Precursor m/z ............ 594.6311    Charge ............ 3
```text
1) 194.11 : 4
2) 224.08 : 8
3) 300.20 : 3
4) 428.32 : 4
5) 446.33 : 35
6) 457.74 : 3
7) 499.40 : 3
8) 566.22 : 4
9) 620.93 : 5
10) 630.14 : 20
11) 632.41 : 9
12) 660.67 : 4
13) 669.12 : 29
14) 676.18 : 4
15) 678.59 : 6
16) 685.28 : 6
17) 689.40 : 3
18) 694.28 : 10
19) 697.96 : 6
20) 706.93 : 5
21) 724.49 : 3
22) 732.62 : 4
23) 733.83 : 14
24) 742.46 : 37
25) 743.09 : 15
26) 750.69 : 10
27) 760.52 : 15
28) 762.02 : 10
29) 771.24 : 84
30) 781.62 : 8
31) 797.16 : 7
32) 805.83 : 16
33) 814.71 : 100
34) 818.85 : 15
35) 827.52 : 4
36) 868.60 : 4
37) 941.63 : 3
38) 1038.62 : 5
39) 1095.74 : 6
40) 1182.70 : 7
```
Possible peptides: {"GPSGPQGIRGDKGEP[Oxidation]GEK": "likely, 70%"}
What each peak is: 224.08 b3-H2O or y4++, 428.32 y4-H2O, 446.33 y4, 620.93 y12-H2O++, 630.14 y12++, 632.41 y6, 669.12 b14++, 694.28 y13++ or b8, 733.83 y14-H2O++ or y14-NH3++, 742.46 y14++, 760.52 y7, 762.02 y15-H2O++, 771.24 y15++, 805.83 y16-H2O++ or y16-NH3++, 814.71 y16++, 818.85 b17++

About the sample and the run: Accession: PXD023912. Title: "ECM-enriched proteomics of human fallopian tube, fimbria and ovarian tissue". Taxon: Homo sapiens. Recorded for this sample: material: ovary; clinical group: healthy; extract: ECM-enriched fraction. Protease: trypsin. The measurements were made on Q Exactive. Fragment m/z values are accurate only to about 0.5.